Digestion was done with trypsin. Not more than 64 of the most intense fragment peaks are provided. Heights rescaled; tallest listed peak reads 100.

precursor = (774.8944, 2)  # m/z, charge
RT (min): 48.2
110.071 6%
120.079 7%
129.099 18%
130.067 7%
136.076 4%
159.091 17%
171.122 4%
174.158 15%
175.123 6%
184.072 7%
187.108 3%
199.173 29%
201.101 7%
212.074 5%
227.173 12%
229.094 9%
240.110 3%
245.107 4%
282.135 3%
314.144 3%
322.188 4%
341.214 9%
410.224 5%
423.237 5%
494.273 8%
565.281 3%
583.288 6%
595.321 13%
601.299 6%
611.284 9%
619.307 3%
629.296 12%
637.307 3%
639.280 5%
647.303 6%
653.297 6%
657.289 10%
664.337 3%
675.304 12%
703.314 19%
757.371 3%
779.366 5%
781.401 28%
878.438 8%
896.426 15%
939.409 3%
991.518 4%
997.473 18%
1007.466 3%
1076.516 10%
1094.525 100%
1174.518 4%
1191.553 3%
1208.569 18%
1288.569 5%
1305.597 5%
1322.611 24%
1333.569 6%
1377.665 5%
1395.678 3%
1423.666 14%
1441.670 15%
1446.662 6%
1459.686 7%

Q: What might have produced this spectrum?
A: LINNPTDWTATFR
ID confidence: 99%

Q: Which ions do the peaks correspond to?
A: 322.188 y2 | 423.237 y3 | 494.273 y4 | 595.321 y5 | 781.401 y6 | 896.426 y7 | 997.473 y8 | 1094.525 y9 | 1208.569 y10 | 1322.611 y11 | 227.173 b2 | 341.214 b3 | 1076.516 y9-H2O | 1191.553 y10-NH3 | 1305.597 y11-NH3 | 653.297 y11-NH3++ | 229.094 internal-NN | 120.079 F immonium | 159.091 W immonium

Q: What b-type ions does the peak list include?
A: b2 and b3.

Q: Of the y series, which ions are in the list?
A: y2, y3, y4, y5, y6, y7, y8, y9, y10 and y11.